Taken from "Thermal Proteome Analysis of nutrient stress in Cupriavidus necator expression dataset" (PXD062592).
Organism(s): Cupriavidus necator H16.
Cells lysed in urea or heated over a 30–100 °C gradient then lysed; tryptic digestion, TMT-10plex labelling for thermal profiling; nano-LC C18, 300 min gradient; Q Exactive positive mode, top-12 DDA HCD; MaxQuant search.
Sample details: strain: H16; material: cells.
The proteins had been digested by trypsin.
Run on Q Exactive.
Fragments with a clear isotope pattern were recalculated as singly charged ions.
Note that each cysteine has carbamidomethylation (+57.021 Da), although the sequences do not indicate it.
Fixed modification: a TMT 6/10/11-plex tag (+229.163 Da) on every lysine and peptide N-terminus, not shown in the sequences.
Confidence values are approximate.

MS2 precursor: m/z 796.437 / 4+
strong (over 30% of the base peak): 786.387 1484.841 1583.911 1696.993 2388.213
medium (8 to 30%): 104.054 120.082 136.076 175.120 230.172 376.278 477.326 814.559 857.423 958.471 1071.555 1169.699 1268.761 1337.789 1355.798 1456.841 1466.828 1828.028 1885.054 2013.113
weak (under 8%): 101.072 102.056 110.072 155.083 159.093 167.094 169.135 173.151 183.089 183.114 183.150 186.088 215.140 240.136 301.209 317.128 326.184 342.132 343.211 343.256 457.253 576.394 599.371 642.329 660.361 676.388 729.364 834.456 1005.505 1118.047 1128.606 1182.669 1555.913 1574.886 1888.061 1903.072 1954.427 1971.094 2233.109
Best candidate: AGVKPEQ(+0.98)VSEVIMGQVLTAGSGQNPAR
Confidence: high
Modified residues: deamidation on Q7
Matched intensity: 75%
Cleavages seen: 20 of 26
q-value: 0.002
Protein's organism: Cupriavidus necator
Precursor neutral mass: 3181.719 Da
Assignments: 101.072 imm. Q, 102.056 imm. E, 104.054 imm. M, 175.120 y1, 186.088 internal GQ, 215.140 internal LT, 230.172 tag ion, 301.209 b1, 317.128 internal MGQ, 326.184 y3-NH3, 343.211 y3, 457.253 y4, 642.329 y6, 729.364 y7, 786.387 y8, 814.559 b4, 857.423 y9, 958.471 y10, 1071.555 y11, 1169.699 b7, 1268.761 b8, 1337.789 b9-H2O, 1355.798 b9, 1456.841 a10, 1466.828 b10-H2O, 1484.841 b10, 1555.913 a11, 1583.911 b11, 1696.993 b12, 1828.028 b13, 1885.054 b14, 2013.113 b15